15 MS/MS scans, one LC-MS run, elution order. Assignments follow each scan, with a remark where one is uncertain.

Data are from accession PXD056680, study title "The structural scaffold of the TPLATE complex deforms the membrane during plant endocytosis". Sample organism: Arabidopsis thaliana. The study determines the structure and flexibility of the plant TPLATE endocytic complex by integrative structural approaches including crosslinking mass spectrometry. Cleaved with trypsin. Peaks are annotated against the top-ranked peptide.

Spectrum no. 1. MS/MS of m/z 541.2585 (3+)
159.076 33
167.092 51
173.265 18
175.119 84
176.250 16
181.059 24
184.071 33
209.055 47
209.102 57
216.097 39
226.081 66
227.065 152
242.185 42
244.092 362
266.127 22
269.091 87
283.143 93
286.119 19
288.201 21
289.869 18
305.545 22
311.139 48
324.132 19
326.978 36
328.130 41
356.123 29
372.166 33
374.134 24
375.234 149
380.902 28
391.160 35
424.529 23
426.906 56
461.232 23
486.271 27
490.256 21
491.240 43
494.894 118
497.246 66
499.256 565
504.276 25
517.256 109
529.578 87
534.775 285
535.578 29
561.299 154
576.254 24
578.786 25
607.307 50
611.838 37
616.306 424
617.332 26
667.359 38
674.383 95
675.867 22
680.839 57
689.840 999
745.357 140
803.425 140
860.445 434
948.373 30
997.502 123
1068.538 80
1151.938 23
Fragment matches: [(175.119, "y1"), (209.102, "internal-AH"), (216.097, "a2"), (226.081, "b2-H2O"), (227.065, "b2-NH3"), (244.092, "b2"), (283.143, "internal-FY-CO"), (288.201, "y2"), (311.139, "internal-FY"), (324.132, "internal-HGE"), (372.166, "internal-YAH"), (374.134, "b3-NH3"), (375.234, "y3"), (391.160, "b3"), (490.256, "y8-H2O++"), (499.256, "y8++"), (534.775, "y9++"), (535.578, "parent-NH3+++"), (561.299, "y4"), (616.306, "y10++"), (674.383, "y5"), (680.839, "y11-H2O++"), (689.840, "y11++"), (745.357, "y12-NH3++"), (803.425, "y6"), (860.445, "y7"), (948.373, "b8"), (997.502, "y8"), (1068.538, "y9")]
Peptide call: DQFYAHGEIE(+57.02)SIR, leaning

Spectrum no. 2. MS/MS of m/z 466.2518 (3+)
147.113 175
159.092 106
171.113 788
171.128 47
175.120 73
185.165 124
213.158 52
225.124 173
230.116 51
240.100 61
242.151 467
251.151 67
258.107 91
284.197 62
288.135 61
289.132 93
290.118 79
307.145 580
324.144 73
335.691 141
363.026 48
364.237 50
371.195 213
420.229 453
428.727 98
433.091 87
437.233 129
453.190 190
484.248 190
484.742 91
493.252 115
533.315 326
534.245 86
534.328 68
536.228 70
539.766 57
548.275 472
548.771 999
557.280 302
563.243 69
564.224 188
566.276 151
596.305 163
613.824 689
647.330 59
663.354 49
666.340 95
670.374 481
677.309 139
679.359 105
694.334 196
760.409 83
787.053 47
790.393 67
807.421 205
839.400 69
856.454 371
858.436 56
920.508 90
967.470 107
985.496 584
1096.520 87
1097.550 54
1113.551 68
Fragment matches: [(147.113, "y1"), (159.092, "immonium W"), (171.113, "b2"), (185.165, "internal-VL-CO"), (213.158, "internal-VL"), (230.116, "internal-QE-CO"), (240.100, "internal-QE-H2O"), (242.151, "internal-LQ"), (251.151, "internal-HI"), (258.107, "internal-QE"), (284.197, "b3"), (289.132, "y2-H2O"), (290.118, "y2-NH3"), (307.145, "y2"), (324.144, "internal-WH"), (335.691, "y5++"), (364.237, "internal-HIL"), (371.195, "internal-LQE"), (420.229, "y3"), (428.727, "y6++"), (437.233, "internal-WHI"), (453.190, "internal-EWH"), (484.248, "y7-H2O++"), (484.742, "y7-NH3++"), (493.252, "y7++"), (533.315, "y4"), (548.275, "y8-H2O++"), (548.771, "y8-NH3++"), (557.280, "y8++"), (566.276, "internal-EWHI"), (613.824, "y9++"), (663.354, "y10++"), (670.374, "y5"), (856.454, "y6"), (985.496, "y7"), (1096.520, "y8-NH3"), (1113.551, "y8")]
Peptide call: AVLQEWHILC(+57.02)K, confident
Bonds covered: 10 of 10

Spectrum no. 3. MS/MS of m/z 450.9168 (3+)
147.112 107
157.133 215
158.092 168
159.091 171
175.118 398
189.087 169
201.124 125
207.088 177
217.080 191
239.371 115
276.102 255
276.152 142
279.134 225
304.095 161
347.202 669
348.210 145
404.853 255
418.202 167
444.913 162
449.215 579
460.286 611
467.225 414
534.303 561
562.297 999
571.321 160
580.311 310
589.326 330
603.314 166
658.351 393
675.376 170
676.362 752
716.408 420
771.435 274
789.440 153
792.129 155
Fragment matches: [(158.092, "y1-NH3"), (175.118, "y1"), (189.087, "internal-SE-CO"), (201.124, "internal-LS"), (207.088, "b2"), (217.080, "internal-SE"), (347.202, "y3"), (444.913, "parent-H2O+++"), (449.215, "b4"), (460.286, "y4"), (534.303, "a5"), (562.297, "b5"), (571.321, "y5-H2O"), (589.326, "y5"), (658.351, "y6-H2O"), (675.376, "b6"), (676.362, "y6"), (771.435, "y7-H2O"), (789.440, "y7")]
Peptide call: HS(-18.01)LEILSELATR, tentative / HSLEILS(-18.01)ELATR, doubtful / HSLE(-18.01)ILSELATR, doubtful
The doubt is over which residue is modified.

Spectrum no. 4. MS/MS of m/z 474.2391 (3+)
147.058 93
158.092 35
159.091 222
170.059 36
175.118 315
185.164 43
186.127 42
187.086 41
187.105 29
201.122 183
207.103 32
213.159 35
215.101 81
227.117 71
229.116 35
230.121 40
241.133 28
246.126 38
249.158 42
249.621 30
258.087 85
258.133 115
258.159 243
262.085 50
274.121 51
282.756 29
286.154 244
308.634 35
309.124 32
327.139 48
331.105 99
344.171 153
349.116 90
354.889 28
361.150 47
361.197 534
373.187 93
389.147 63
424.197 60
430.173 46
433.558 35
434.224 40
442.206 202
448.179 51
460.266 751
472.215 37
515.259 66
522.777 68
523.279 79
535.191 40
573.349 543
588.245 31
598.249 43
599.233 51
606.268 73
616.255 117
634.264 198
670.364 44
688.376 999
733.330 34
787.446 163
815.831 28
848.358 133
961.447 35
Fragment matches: -
Peptide call: unidentified

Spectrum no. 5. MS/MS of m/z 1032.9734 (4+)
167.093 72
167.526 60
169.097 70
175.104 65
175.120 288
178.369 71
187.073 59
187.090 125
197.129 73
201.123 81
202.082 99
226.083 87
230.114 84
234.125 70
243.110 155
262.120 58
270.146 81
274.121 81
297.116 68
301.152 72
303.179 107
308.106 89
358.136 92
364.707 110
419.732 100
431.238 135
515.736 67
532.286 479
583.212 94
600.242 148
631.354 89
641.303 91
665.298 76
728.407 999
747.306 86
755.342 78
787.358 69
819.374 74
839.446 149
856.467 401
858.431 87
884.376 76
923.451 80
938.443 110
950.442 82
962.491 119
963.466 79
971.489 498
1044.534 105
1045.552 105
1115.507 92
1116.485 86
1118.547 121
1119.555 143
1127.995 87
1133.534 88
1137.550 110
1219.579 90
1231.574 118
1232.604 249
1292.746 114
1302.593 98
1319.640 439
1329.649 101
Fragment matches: [(175.120, "y1"), (197.129, "internal-PV"), (201.123, "internal-VT"), (202.082, "internal-SN"), (226.083, "b2-NH3"), (230.114, "internal-TQ"), (234.125, "internal-NF-CO"), (243.110, "b2"), (262.120, "internal-NF"), (274.121, "internal-C(+57.02)L"), (301.152, "internal-SNV"), (303.179, "y2"), (308.106, "internal-FC(+57.02)"), (358.136, "b3"), (364.707, "y6++"), (419.732, "y7-H2O++"), (431.238, "y3"), (532.286, "y4"), (583.212, "b5-NH3"), (600.242, "b5"), (631.354, "y5"), (728.407, "y6"), (747.306, "b6"), (839.446, "y7-NH3"), (856.467, "y7"), (971.489, "y8"), (1115.507, "b9-H2O"), (1116.485, "b9-NH3"), (1219.579, "y34+++"), (1232.604, "y10"), (1319.640, "y11")]
Peptide call: NQDNQFC(+57.02)LLGGFSVSGHGTSNNSSSNVSNFDQPVTQQR isolated at M+1, leaning

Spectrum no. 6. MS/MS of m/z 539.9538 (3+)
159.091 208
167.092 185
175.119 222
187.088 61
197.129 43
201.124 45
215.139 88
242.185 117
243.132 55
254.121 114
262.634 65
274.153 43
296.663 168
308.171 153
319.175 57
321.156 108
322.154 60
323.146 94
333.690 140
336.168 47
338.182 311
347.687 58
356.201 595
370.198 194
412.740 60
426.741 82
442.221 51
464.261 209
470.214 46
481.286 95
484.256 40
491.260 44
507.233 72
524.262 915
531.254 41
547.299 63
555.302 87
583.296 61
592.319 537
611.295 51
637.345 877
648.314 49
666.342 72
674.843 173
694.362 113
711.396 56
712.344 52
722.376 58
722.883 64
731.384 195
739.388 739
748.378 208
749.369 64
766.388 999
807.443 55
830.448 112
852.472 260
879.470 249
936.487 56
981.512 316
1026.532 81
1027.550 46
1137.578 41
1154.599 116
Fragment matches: -
Peptide call: unknown

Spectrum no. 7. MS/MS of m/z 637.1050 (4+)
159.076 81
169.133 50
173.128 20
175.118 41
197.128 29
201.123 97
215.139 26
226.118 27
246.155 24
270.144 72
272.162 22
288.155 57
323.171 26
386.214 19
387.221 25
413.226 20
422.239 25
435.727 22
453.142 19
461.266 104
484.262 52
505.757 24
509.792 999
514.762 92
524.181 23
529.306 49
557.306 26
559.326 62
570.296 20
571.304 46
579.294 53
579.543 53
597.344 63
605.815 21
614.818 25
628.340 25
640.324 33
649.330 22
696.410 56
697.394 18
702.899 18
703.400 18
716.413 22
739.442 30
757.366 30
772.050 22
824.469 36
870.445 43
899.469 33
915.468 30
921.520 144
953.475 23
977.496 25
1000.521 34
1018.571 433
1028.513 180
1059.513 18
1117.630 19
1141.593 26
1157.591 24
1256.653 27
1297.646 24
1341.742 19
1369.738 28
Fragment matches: [(159.076, "b2"), (169.133, "internal-VP-CO"), (173.128, "internal-LS-CO"), (175.118, "y1"), (197.128, "internal-VP"), (201.123, "internal-LS"), (215.139, "internal-LT"), (226.118, "internal-PQ"), (270.144, "internal-LSS-H2O"), (272.162, "b3"), (288.155, "internal-LSS"), (323.171, "internal-PPQ"), (387.221, "internal-SSLV"), (413.226, "y3"), (422.239, "internal-VPPQ"), (461.266, "y8++"), (484.262, "y4"), (505.757, "b9-H2O++"), (509.792, "y9++"), (514.762, "b9++"), (529.306, "b5"), (559.326, "y10++"), (571.304, "b10++"), (597.344, "y5"), (605.815, "b11-H2O++"), (614.818, "b11++"), (649.330, "b12-H2O++"), (696.410, "y6"), (702.899, "y13++"), (703.400, "y13++ M+1"), (739.442, "b7"), (824.469, "y7"), (899.469, "b8"), (921.520, "y8"), (1000.521, "y18-NH3++"), (1018.571, "y9"), (1028.513, "b9"), (1117.630, "y10"), (1141.593, "b10"), (1297.646, "b12-H2O")]
Peptide call: SALTRPLC(+57.02)ELSSLVPPQVLATHR, confident
Bonds covered: 17 of 22

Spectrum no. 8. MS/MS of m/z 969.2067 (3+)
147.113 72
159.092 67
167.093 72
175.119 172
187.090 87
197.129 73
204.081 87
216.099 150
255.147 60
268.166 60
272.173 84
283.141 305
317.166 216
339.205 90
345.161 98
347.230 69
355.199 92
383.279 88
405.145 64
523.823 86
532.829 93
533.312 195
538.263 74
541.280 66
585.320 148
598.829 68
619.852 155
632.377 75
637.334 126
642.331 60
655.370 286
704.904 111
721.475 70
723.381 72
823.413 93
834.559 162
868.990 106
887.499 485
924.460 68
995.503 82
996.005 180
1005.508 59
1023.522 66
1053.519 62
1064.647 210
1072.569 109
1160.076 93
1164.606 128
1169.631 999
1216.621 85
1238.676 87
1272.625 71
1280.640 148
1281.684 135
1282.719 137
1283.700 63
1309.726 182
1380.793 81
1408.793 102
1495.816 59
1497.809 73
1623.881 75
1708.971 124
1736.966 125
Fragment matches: -
Peptide call: unknown

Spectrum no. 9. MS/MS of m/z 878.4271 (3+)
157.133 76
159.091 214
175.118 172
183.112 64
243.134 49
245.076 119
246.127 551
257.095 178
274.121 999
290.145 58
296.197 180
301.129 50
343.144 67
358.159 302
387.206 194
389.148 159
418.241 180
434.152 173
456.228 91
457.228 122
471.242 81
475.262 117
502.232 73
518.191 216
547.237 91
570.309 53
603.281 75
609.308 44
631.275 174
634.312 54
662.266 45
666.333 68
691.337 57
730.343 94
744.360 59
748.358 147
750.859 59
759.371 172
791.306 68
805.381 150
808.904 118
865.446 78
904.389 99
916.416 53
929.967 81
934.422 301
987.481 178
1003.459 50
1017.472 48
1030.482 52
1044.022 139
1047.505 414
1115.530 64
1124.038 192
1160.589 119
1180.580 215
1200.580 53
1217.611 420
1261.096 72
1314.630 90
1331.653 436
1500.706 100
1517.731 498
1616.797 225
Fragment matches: [(159.091, "immonium W"), (175.118, "y1"), (243.134, "internal-EI"), (245.076, "internal-DE"), (246.127, "a2"), (274.121, "b2"), (290.145, "y2"), (301.129, "internal-WN"), (358.159, "internal-LDE"), (387.206, "b3"), (389.148, "internal-C(+57.02)LD"), (418.241, "y3"), (434.152, "internal-C(+57.02)LC(+57.02)"), (457.228, "internal-DEIV"), (471.242, "internal-LDEI"), (502.232, "internal-LC(+57.02)LD"), (518.191, "internal-C(+57.02)LDE"), (547.237, "b4"), (609.308, "y10++"), (634.312, "y5"), (666.333, "y11++"), (730.343, "y6-H2O"), (748.358, "y6"), (750.859, "y12-NH3++"), (759.371, "y12++"), (808.904, "y13++"), (865.446, "y14++"), (904.389, "b7"), (916.416, "y7-H2O"), (929.967, "y15++"), (934.422, "y7"), (987.481, "y16++"), (1017.472, "b8"), (1030.482, "y8-NH3"), (1044.022, "y17++"), (1047.505, "y8"), (1115.530, "y18-NH3++"), (1124.038, "y18++"), (1160.589, "y9"), (1180.580, "y19++"), (1200.580, "y10-NH3"), (1217.611, "y10"), (1314.630, "y11-NH3"), (1331.653, "y11"), (1500.706, "y12-NH3"), (1517.731, "y12"), (1616.797, "y13")]
Peptide call: IC(+57.02)LC(+57.02)LDEIVWNGLLE(+57.02)NTDKDR, tentative / IC(+57.02)LC(+57.02)LDEIVWNGLLENTD(+57.02)KDR, doubtful / IC(+57.02)LC(+57.02)LDEIVWNGLLENTDK(+57.02)DR, doubtful
The doubt is over which residue is modified.

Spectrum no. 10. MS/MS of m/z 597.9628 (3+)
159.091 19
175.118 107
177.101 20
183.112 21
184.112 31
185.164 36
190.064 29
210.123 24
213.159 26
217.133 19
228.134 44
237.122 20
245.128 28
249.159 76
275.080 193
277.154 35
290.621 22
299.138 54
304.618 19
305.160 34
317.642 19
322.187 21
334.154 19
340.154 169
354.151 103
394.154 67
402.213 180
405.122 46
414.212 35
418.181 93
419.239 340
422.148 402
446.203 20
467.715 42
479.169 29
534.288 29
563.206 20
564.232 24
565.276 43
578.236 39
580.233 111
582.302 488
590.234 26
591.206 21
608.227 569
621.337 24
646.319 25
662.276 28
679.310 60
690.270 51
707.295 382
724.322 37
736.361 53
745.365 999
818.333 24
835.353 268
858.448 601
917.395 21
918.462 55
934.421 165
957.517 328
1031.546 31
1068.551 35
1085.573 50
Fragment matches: [(159.091, "immonium W"), (175.118, "y1"), (185.164, "internal-VL-CO"), (190.064, "a1"), (210.123, "y3++"), (213.159, "internal-VL"), (217.133, "internal-PF-CO"), (228.134, "internal-VQ"), (245.128, "internal-PF"), (249.159, "internal-LY-CO"), (275.080, "b2"), (277.154, "internal-LY"), (305.160, "y2-NH3"), (322.187, "y2"), (334.154, "internal-FW"), (394.154, "a3"), (402.213, "y3-NH3"), (414.212, "internal-WVQ"), (419.239, "y3"), (422.148, "b3"), (565.276, "y4-NH3"), (580.233, "a4"), (582.302, "y4"), (608.227, "b4"), (707.295, "b5"), (745.365, "y5"), (818.333, "b6-NH3"), (835.353, "b6"), (858.448, "y6"), (917.395, "b7-NH3"), (934.421, "b7"), (957.517, "y7"), (1068.551, "y8-NH3"), (1085.573, "y8")]
Peptide call: (+57.02)-C(+57.02)GFWVQVLYYPFR, leaning

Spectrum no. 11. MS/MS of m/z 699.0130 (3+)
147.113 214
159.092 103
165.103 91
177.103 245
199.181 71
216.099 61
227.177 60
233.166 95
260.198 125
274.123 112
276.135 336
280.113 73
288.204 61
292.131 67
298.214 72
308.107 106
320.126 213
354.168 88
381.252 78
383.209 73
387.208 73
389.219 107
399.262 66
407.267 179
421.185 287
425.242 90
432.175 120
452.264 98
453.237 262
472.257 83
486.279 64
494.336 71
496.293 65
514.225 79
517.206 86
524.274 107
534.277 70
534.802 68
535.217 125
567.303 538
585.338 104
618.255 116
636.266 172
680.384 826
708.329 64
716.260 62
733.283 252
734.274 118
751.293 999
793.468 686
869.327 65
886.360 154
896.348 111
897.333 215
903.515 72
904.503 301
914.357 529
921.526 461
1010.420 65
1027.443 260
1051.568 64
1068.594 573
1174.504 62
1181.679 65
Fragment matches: [(147.113, "y1"), (199.181, "internal-LL-CO"), (216.099, "internal-TN"), (227.177, "internal-LL"), (260.198, "y2"), (274.123, "internal-LC(+57.02)"), (276.135, "internal-FQ"), (280.113, "internal-C(+57.02)F-CO"), (292.131, "a2"), (308.107, "internal-C(+57.02)F"), (320.126, "b2"), (387.208, "internal-LLC(+57.02)"), (389.219, "internal-LFQ"), (407.267, "y3"), (432.175, "internal-TNTD"), (517.206, "b4-H2O"), (534.277, "internal-LLC(+57.02)F"), (534.802, "y8++"), (535.217, "b4"), (567.303, "y4"), (618.255, "b5-H2O"), (636.266, "b5"), (680.384, "y5"), (733.283, "b6-H2O"), (751.293, "b6"), (793.468, "y6"), (886.360, "a7"), (896.348, "b7-H2O"), (897.333, "b7-NH3"), (904.503, "y7-NH3"), (914.357, "b7"), (921.526, "y7"), (1010.420, "b8-NH3"), (1027.443, "b8"), (1051.568, "y8-NH3"), (1068.594, "y8"), (1174.504, "b9"), (1181.679, "y9")]
Peptide call: FD(+57.02)TNTDYLFQLLC(+57.02)FLK, tentative / (+57.02)-FDTNTDYLFQLLC(+57.02)FLK, doubtful
The doubt is over which residue is modified.

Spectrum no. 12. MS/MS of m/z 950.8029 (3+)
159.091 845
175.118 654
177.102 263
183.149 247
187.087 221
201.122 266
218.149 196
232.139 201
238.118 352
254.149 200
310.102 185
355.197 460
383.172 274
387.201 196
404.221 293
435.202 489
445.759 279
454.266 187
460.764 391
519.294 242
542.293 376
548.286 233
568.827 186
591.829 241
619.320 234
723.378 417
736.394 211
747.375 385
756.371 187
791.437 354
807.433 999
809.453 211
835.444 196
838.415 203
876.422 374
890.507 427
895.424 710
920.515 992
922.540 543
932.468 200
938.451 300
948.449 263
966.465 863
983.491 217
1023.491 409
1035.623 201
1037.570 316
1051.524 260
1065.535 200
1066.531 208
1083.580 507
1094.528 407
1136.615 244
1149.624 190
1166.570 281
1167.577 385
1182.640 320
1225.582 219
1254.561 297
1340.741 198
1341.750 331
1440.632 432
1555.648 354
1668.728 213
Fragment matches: [(175.118, "y1"), (404.221, "b7++"), (435.202, "y3"), (460.764, "b8++"), (542.293, "b9++"), (548.286, "y4"), (591.829, "b10++"), (619.320, "y5"), (736.394, "b6"), (747.375, "y6"), (807.433, "b7"), (876.422, "y7"), (920.515, "b8"), (1023.491, "y8"), (1083.580, "b9"), (1094.528, "y9"), (1182.640, "b10"), (1254.561, "y10"), (1440.632, "y12"), (1555.648, "y13"), (1668.728, "y14")]
Peptide call: H(+57.02)VIDTLALYVLDGEC(+57.02)AFEQAIMER, tentative / HVID(+57.02)TLALYVLDGEC(+57.02)AFEQAIMER, doubtful
The doubt is over which residue is modified.

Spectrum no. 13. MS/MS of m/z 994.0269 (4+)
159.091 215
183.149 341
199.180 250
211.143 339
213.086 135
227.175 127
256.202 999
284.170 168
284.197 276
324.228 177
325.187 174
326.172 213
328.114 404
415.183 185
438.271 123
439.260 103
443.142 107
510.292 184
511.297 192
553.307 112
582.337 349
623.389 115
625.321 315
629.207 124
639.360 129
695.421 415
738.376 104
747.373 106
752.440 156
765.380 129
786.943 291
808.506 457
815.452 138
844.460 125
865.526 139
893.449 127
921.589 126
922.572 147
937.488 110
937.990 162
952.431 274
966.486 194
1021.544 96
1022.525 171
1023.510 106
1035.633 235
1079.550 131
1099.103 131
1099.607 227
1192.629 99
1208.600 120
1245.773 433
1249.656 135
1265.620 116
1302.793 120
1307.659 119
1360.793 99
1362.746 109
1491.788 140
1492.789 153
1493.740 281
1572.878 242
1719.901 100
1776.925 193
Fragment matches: [(159.091, "immonium W"), (183.149, "internal-PL-CO"), (199.180, "internal-LL-CO"), (211.143, "internal-PL"), (213.086, "internal-DP"), (227.175, "internal-LL"), (256.202, "a2"), (284.170, "y2"), (284.197, "b2"), (324.228, "internal-PLL"), (325.187, "internal-PLN"), (326.172, "internal-LDP"), (328.114, "internal-DDP"), (415.183, "internal-DLEG"), (438.271, "internal-PLNI"), (443.142, "internal-DDPD"), (510.292, "internal-PLLAD"), (511.297, "y4"), (582.337, "y5"), (623.389, "y11++"), (625.321, "internal-PLLADD"), (695.421, "y6"), (786.943, "y14++"), (808.506, "y7"), (844.460, "y15++"), (893.449, "y16-NH3++"), (921.589, "y8"), (937.488, "b16++"), (937.990, "b16++ M+1"), (1021.544, "b8"), (1035.633, "y9"), (1099.103, "y20++"), (1099.607, "y20++ M+1"), (1245.773, "y11"), (1249.656, "b10"), (1360.793, "y12"), (1362.746, "b11"), (1491.788, "b12"), (1492.789, "b12 M+1"), (1572.878, "y14"), (1776.925, "b15")]
Peptide call: (+57.02)-LIWTIAEHIDLEGLDPLLADDPDDPLNIIIANIHK, tentative / LIWTIAEH(+57.02)IDLEGLDPLLADDPDDPLNIIIANIHK, doubtful
The doubt is over which residue is modified.

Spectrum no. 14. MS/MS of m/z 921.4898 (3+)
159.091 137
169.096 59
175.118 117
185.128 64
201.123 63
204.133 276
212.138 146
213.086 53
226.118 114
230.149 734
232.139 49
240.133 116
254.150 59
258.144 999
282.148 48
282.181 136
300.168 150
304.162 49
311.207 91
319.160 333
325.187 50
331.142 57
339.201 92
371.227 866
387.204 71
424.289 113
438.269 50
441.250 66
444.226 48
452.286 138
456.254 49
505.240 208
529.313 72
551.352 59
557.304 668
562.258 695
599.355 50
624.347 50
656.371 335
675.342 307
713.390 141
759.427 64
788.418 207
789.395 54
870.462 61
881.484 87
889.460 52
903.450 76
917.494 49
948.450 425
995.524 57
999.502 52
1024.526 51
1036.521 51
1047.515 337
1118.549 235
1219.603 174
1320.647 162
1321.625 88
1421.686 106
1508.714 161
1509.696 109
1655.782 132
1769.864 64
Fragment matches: [(159.091, "immonium W"), (169.096, "internal-PA"), (185.128, "internal-AL"), (204.133, "y2"), (226.118, "internal-GPA"), (230.149, "a2"), (240.133, "b2-H2O"), (254.150, "internal-VGP"), (258.144, "b2"), (282.181, "internal-PAL"), (300.168, "internal-LW"), (319.160, "y3"), (331.142, "internal-AVC(+57.02)"), (339.201, "internal-GPAL"), (371.227, "b3"), (387.204, "internal-C(+57.02)LL"), (444.226, "internal-AVC(+57.02)L"), (456.254, "internal-LWVG"), (505.240, "y4"), (557.304, "b4"), (562.258, "y5"), (656.371, "b5"), (675.342, "y6"), (713.390, "b6"), (788.418, "y7"), (881.484, "b8"), (948.450, "y8"), (1047.515, "y9"), (1118.549, "y10"), (1219.603, "y11"), (1320.647, "y12"), (1421.686, "y13"), (1508.714, "y14"), (1655.782, "y15")]
Peptide call: (+57.02)-SLLWVGPALLFSTTTAVC(+57.02)LLGWDGK, leaning

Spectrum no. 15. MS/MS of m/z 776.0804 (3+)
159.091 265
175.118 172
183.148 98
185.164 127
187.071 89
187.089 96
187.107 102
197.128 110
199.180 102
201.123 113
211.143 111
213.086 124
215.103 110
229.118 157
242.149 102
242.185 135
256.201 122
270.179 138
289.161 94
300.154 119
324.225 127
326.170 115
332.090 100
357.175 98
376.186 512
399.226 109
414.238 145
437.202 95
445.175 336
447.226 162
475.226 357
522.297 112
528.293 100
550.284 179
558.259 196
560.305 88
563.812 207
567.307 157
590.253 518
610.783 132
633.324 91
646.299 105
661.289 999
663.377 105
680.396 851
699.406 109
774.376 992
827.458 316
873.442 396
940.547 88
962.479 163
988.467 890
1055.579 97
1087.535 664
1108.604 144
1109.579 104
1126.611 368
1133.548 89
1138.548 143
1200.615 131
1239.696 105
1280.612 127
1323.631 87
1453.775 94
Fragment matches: [(175.118, "y1"), (183.148, "internal-PL-CO"), (187.071, "internal-DA"), (187.107, "internal-VD-CO"), (201.123, "internal-LD-CO"), (211.143, "internal-PL"), (213.086, "internal-DP"), (215.103, "internal-VD"), (229.118, "internal-LD"), (242.149, "b2"), (289.161, "y2"), (300.154, "internal-LDA"), (324.225, "internal-PLI"), (326.170, "internal-LDP"), (357.175, "b3"), (376.186, "internal-FLD"), (437.202, "b4-NH3"), (447.226, "internal-FLDA"), (475.226, "y3"), (550.284, "b5-NH3"), (567.307, "b5"), (590.253, "y4"), (661.289, "y5"), (663.377, "b6-NH3"), (680.396, "b6"), (699.406, "internal-PLIFLD"), (774.376, "y6"), (827.458, "b7"), (873.442, "y7"), (940.547, "b8"), (988.467, "y8"), (1055.579, "b9"), (1087.535, "y9"), (1108.604, "b10-H2O"), (1109.579, "b10-NH3"), (1126.611, "b10"), (1200.615, "y10"), (1239.696, "b11"), (1453.775, "b13")]
Peptide call: QLDPLIFLDALVDVLADE(+57.02)NR, leaning